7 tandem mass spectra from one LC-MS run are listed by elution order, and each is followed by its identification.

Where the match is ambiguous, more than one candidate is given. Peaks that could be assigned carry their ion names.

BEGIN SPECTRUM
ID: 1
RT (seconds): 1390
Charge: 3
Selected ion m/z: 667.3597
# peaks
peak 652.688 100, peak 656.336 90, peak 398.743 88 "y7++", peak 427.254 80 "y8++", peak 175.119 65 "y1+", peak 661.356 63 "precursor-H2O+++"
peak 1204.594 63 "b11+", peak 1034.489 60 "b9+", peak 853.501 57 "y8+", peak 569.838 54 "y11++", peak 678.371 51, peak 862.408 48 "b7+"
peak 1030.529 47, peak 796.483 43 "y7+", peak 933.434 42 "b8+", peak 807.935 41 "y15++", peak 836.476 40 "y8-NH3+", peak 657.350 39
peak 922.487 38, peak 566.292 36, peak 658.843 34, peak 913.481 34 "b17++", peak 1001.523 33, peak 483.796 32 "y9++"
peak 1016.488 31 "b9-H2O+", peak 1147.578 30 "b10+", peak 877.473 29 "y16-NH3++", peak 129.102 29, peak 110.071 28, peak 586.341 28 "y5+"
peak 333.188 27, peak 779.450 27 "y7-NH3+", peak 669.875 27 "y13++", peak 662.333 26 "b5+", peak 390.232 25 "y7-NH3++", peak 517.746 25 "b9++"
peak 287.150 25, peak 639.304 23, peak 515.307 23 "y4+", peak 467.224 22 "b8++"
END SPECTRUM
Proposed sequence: TQRFEAEATLGPLASPRR
Estimated probability: 99%
Looks chimeric with: FRNFLPPESAR, charge 2, m/z 667.35; its peaks: 333.188: y3+, 656.336: y6+, 678.371: b5+, 1001.523: b8+, 1030.529: y9+

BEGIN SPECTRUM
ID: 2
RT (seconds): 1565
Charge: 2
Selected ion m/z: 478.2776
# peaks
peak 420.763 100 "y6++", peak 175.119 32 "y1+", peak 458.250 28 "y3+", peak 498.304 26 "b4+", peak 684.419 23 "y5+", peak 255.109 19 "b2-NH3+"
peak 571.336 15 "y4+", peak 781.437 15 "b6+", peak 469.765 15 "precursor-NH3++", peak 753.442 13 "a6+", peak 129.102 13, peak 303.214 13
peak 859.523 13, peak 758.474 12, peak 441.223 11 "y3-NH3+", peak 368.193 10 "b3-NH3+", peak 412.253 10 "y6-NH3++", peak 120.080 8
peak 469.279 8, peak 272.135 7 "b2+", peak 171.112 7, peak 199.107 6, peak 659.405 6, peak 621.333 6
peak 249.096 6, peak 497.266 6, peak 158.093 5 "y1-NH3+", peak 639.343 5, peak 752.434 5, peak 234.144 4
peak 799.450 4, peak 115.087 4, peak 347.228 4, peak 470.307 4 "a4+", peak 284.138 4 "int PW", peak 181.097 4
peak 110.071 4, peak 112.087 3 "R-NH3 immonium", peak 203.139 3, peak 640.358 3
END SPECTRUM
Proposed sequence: DRLLPWR
Estimated probability: 99%

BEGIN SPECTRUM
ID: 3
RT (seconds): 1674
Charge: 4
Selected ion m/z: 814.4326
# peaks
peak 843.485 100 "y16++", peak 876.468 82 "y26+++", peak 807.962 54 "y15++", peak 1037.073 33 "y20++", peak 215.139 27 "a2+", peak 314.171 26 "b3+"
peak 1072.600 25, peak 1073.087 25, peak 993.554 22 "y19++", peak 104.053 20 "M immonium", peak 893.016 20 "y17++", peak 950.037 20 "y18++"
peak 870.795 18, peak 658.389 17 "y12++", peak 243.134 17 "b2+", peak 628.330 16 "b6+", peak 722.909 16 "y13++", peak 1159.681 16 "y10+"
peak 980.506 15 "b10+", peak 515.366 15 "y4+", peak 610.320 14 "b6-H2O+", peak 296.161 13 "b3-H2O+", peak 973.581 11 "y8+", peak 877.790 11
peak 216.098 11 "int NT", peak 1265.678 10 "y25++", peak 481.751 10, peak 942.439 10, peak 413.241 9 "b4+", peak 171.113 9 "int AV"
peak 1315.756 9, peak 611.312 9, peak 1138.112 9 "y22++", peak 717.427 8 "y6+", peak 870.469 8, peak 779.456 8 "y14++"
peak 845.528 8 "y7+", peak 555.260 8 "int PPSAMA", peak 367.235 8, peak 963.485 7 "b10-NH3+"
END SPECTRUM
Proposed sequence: EIAVNTPPSAMASSNVAGLEGVSVQKSDKIVR
Estimated probability: 99%

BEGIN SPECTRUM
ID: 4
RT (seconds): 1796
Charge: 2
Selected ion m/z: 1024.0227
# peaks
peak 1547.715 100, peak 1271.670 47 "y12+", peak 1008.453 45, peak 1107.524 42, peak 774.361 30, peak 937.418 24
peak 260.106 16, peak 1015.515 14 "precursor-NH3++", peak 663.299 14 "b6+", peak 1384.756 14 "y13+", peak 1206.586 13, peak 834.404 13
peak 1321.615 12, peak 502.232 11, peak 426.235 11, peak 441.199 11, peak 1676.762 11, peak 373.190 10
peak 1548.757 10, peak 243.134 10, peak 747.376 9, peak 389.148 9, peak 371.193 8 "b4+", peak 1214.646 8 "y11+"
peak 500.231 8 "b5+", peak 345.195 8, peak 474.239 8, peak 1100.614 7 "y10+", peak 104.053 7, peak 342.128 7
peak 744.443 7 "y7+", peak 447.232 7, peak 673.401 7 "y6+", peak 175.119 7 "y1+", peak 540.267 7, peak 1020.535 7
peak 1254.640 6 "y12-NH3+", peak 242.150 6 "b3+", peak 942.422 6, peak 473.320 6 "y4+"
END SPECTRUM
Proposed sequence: GAIEEYIGNNELAAEAVKR
Estimated probability: 99%
Looks chimeric with: AGMLEPEDVVACSGSGVSGAGR, charge 2, m/z 1024.97; its peaks: 260.106: b3+, 373.190: b4+, 447.232: y5+, 502.232: b5+, 747.376: y9+, 834.404: y10+, 937.418: y11+, 942.422: b9+, 1008.453: y12+, 1107.524: y13+, 1206.586: y14+, 1321.615: y15+, 1547.715: y17+, 1676.762: y18+

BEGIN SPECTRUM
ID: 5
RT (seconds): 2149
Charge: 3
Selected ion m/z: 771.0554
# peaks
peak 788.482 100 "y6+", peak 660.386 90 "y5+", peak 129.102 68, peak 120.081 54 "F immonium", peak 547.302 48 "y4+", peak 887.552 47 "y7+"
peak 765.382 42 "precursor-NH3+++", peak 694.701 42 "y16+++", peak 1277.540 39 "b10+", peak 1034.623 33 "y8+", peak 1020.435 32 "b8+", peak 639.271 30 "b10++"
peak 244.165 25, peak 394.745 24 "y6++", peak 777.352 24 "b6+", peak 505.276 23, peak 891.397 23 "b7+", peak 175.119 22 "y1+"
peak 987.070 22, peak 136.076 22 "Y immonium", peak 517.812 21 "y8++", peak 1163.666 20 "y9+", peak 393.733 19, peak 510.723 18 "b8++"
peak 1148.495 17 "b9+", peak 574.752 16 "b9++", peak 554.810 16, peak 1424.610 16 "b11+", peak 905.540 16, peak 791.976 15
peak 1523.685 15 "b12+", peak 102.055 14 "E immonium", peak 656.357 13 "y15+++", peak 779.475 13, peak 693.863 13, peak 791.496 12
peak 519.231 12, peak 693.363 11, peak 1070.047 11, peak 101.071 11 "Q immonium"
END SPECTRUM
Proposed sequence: NDDRLYNEQEFVKIMQLR
Estimated probability: 99%

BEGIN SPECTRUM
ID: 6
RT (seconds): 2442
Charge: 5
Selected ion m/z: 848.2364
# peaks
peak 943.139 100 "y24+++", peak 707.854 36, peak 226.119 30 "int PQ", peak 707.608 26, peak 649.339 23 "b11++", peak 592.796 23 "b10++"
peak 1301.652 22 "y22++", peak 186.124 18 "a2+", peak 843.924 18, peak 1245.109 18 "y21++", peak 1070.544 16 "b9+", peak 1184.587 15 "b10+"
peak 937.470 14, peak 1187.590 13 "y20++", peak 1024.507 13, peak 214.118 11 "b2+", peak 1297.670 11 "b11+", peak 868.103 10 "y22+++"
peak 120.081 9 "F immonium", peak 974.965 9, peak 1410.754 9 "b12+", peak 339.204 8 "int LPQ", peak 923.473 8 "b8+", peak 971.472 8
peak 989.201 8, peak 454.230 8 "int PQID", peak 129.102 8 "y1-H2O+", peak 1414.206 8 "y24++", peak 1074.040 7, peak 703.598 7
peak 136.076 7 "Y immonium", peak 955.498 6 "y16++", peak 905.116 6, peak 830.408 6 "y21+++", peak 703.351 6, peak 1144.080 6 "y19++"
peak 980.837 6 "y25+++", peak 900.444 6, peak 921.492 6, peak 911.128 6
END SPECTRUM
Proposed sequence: NVYPHQIAFNLLPQIDSFTENGYTKEELKMLNEGRK
Estimated probability: 90%

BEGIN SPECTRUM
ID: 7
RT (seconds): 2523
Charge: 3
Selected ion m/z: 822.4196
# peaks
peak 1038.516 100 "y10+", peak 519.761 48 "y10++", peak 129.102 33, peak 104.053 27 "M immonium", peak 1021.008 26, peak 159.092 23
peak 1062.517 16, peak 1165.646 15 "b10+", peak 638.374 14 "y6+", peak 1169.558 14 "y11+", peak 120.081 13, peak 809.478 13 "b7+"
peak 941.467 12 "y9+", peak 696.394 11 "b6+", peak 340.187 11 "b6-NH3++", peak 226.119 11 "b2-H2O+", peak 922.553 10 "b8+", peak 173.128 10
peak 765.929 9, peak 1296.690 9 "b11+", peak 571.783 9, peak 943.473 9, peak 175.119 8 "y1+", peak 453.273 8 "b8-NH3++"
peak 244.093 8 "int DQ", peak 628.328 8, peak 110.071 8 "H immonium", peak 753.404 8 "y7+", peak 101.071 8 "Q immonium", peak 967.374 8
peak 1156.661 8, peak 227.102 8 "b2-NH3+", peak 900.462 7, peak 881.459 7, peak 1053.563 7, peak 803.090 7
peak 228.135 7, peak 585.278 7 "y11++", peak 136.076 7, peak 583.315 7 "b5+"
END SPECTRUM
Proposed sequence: DKPELILLDQMMPGMDGHGVLR
Estimated probability: 99%

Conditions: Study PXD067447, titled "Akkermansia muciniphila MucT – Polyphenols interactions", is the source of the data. Sample from Akkermansia muciniphila ATCC BAA-835. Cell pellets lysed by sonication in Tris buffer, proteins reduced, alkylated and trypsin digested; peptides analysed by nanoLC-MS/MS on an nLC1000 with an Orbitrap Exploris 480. Experimental condition: strain: MucT (ATCC BAA-835); material: cells; medium: basal medium; treatment: vehicle control; time: 21 h. Proteins were proteolysed with trypsin. Mass spectrometer: Orbitrap Exploris 480. Fragmentation method: HCD.